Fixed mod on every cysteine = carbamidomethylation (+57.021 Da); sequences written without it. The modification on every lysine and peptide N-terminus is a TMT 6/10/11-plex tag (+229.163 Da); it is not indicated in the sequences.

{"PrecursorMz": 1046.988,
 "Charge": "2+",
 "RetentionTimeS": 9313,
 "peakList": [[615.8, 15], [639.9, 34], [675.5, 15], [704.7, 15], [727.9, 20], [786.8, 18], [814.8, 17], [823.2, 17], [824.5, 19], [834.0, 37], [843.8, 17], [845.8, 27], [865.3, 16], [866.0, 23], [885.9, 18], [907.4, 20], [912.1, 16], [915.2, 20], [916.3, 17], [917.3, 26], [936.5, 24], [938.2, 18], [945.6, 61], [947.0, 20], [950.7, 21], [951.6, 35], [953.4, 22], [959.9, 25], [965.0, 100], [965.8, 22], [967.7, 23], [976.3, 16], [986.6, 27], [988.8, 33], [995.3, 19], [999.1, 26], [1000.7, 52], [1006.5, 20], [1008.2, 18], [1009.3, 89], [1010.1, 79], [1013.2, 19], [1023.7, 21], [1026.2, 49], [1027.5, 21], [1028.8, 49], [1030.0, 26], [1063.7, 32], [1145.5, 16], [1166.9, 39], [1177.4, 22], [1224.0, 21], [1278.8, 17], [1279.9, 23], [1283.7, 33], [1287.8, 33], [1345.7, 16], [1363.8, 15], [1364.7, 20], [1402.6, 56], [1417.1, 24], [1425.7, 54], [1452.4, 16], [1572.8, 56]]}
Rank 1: TIGGGDDAFNTFFSETGAG, 85%
Chemical formula: C89[13C]4H134N21[15N]O33 | Theoretical neutral mass: 2091.9588 Da | Backbone bonds with an ion: 5 of 18 | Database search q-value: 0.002 | Organism: Paratrimastix pyriformis | Termini: one end was not made by the enzyme
Peak annotations: 1063.7 [b9]; 1177.4 [y11 or b10]; 1278.8 [b11]; 1345.7 [y13-H2O]; 1363.8 [y13]; 1425.7 [b12]; 1572.8 [b13]

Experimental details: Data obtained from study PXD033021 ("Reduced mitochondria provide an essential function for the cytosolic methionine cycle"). Derived from Paratrimastix pyriformis. Protein digestion was performed with trypsin. Run on Orbitrap Fusion, fragmented with CID. Fragment m/z values are accurate only to about 0.5.